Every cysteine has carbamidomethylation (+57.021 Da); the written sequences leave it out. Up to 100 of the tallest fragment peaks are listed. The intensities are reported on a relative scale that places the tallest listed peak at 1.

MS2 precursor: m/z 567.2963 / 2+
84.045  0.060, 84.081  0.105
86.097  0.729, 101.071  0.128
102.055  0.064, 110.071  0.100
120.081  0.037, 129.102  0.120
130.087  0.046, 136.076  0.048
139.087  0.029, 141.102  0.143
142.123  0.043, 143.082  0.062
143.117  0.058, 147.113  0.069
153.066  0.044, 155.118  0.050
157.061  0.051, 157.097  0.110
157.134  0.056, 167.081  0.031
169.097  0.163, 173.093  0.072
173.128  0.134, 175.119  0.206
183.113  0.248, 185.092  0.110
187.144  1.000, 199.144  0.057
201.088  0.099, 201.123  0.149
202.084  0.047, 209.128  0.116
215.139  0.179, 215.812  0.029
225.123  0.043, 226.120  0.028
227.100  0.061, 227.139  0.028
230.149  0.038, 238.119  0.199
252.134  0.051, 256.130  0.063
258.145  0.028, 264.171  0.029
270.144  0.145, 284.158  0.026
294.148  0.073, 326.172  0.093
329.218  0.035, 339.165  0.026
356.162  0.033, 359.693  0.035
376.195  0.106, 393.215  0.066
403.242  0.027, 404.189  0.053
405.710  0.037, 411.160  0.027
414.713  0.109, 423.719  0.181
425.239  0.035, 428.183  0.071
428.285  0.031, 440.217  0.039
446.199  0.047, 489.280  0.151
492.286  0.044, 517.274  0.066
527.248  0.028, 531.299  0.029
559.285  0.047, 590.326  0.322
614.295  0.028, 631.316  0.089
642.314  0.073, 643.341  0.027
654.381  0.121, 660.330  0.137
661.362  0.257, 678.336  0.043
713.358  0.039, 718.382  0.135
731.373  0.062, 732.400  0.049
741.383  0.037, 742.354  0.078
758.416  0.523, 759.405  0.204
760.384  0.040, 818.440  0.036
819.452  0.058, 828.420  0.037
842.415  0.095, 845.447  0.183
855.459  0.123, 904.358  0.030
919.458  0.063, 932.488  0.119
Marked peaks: y1 at 147.113, y2 at 294.148, y3 at 393.215, y4 at 492.286, y6 at 718.382, y6++ at 359.693, y8 at 919.458, b2 at 215.139, b6 at 642.314, b7 at 741.383, y1-H2O at 129.102, y1-NH3 at 130.087, y2-CH4SO at 230.149, y3-CH4SO at 329.218, y3-NH3 at 376.195, y4-CH4SO at 428.285, y6-CH4SO at 654.381, y8-CH4SO at 855.459, b3-H2O at 284.158, a2 at 187.144, internal PEV at 326.172, internal PEVV at 425.239, internal NPEV at 440.217, E-H2O immonium at 84.045, K-NH3 immonium at 84.081, L/I immonium at 86.097, E immonium at 102.055
Candidate: TISNPEVVM(ox)K
Certainty: 99%
Other candidates: nothing close
PTMs: oxidation on M9
Chemical formula: C48H84N12O17S
Bonds covered: 6 of 9

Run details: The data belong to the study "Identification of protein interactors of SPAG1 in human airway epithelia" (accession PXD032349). Source species: Homo sapiens. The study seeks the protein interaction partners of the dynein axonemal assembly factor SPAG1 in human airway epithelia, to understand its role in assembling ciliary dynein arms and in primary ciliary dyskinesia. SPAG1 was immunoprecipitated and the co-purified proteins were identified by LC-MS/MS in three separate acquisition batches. The sample was digested using trypsin. Run on Q Exactive HF, fragmented with HCD.